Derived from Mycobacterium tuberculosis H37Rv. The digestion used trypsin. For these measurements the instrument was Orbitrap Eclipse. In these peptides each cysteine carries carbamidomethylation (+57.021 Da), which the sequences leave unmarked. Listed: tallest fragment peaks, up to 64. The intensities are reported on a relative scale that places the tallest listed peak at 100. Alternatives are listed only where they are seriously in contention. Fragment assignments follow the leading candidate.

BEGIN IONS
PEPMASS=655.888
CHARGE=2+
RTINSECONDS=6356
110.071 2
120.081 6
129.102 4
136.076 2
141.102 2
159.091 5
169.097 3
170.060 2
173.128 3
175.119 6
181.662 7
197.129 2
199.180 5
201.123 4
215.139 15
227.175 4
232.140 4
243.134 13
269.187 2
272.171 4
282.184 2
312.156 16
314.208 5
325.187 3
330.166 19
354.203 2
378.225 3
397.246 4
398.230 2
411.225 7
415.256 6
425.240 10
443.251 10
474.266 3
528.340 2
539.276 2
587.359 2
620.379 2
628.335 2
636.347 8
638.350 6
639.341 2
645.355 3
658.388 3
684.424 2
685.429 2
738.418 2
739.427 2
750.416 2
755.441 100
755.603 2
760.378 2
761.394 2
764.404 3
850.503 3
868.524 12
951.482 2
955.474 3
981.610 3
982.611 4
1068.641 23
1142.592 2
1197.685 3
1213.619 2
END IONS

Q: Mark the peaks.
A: 141.102 int(PA-CO), 169.097 int(PA), 173.128 int(SL-CO), 175.119 y1, 199.180 int(LL-CO), 201.123 int(SL), 215.139 a2, 227.175 int(LL), 232.140 y2, 243.134 b2, 312.156 b3-H2O, 314.208 int(SLL), 330.166 b3, 378.225 y7^2, 415.256 a4, 425.240 b4-H2O, 443.251 b4, 474.266 y4, 658.388 y6, 738.418 y7-NH3, 755.441 y7, 868.524 y8, 981.610 y9, 1068.641 y10, 1197.685 y11

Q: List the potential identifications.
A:
1. IESLLPAILEGR, 0.99

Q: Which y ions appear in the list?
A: y1, y2, y4, y6, y7, y8, y9, y10 and y11.